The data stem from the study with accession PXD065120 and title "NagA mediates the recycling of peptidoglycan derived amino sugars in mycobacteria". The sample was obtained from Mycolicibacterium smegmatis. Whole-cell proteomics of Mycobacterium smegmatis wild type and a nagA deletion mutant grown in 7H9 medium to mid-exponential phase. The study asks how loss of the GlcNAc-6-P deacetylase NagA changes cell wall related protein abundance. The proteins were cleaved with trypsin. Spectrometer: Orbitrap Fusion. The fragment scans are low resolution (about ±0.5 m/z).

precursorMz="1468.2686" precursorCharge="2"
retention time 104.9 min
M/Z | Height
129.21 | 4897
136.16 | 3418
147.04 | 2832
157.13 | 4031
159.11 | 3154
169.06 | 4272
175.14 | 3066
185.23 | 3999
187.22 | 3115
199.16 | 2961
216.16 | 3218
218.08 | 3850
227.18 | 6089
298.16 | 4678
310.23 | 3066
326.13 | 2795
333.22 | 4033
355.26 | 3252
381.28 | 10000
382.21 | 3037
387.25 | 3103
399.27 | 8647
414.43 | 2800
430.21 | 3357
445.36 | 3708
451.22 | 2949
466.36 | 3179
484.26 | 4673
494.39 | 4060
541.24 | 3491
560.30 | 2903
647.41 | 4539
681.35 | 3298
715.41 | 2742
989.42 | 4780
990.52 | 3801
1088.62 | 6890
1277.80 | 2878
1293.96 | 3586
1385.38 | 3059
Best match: ALLTIGDQFPEYDLTAVVGGDLSKVDAK
P(correct): 90%
Mods: none
Formula: C132H211N31O44
Calculated monoisotopic mass: 2934.5226 Da
Mass error: +0.0 ppm
Explained intensity: 48%
Cleavages seen: 9 of 27
From protein: Alkyl hydroperoxide reductase C (MSMEG_4891, A0R1V9)
Residues: 2-29
Measured neutral mass: 2934.523 Da
Ions assigned:
y1 147.04
y2 218.08
y3 333.22
y5 560.30
y6 647.41
y11 1088.62
b2 185.23
b3 298.16
b4 399.27
y1-H2O 129.21
b4-H2O 381.28
b5-H2O 494.39
a2 157.13
y10 or y19(2+) 989.42
immonium Y 136.16
b4-H2O 13C 382.21